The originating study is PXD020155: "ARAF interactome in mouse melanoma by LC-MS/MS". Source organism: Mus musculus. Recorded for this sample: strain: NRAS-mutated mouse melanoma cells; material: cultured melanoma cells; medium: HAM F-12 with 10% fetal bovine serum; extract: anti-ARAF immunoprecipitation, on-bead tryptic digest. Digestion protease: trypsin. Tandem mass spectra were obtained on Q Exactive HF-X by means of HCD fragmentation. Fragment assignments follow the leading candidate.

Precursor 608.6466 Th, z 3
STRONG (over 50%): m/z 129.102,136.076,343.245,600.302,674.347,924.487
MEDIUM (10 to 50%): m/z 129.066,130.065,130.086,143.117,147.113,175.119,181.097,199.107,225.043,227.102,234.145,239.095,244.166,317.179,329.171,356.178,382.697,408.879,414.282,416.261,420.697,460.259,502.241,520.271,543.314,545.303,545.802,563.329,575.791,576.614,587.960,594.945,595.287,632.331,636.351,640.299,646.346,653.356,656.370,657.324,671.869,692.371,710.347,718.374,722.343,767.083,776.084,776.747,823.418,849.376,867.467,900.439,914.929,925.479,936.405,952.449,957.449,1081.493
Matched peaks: y1 +K at 147.11, y6 at 656.37, y8 +PN at 867.47, y9 +G at 924.49, y11²⁺ +PE at 575.79, b5 at 545.30, b6 +E at 674.35, b8 +PE at 900.44, y1-H2O at 129.10, y1-NH3 at 130.09, b6-NH3 at 657.32, a6 at 646.35
Top candidate: RSSITEPEGPNGPNIQK (very likely)
Modified residues: none; Calculated mass: 1822.9173 Da; Precursor mass error: +0.3 ppm; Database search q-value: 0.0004; Observed mass: 1822.918 Da; Order not fixed by the main ion series: R1-T5, P7-E8, P10-N11, G12-Q16
Likely interfering peptide: RKPM[Oxidation]SQEEMEFIQR, 3+, precursor 608.96. Ions: y1 at 175.12, y3 at 416.26, y4 at 563.33, y5 at 692.37, y7 at 952.45, y8 at 1081.49